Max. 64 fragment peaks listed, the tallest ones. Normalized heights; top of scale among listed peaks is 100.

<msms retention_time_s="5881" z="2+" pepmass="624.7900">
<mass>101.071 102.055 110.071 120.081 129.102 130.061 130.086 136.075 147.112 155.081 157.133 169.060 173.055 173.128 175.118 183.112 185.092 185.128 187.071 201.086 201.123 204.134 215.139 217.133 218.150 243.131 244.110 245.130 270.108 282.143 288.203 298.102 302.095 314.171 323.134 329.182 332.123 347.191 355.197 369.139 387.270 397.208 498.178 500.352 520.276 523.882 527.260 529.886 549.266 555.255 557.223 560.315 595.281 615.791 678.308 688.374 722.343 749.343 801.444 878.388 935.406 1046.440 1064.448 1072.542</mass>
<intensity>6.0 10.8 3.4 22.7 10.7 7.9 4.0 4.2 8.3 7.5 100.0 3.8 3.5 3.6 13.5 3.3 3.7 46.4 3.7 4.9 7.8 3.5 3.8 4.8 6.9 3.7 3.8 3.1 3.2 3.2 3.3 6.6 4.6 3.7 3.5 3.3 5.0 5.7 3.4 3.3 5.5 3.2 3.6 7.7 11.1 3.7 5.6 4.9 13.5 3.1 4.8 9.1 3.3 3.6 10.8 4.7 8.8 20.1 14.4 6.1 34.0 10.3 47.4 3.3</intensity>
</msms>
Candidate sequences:
#1 AIEGEAEW(+15.99)EAK (prob. 45%)
#2 ALEGEAEW(+15.99)EAK (prob. 45%)
Peak assignments, taking the likeliest candidate: 102.06 is immonium E, 129.10 is y1-H2O, 130.09 is y1-NH3, 147.11 is y1, 157.13 is a2, 169.06 is int EG-H2O, 185.13 is b2, 187.07 is int EG, 201.09 is int EA, 201.12 is y2-NH3, 215.14 is int IE-CO, 218.15 is y2, 243.13 is int IE, 314.17 is b3, 329.18 is y3-H2O, 332.12 is int EW(+15.99), 347.19 is y3, 549.27 is y4, 678.31 is y5, 749.34 is y6, 878.39 is y7, 935.41 is y8, 1046.44 is y9-H2O, 1064.45 is y9

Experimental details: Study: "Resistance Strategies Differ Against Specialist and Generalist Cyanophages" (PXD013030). Recorded for this sample: organism: Synechococcus; treatment: cyanophage infection. Proteolysis was carried out with trypsin. Spectra from Q Exactive, fragmentation method HCD.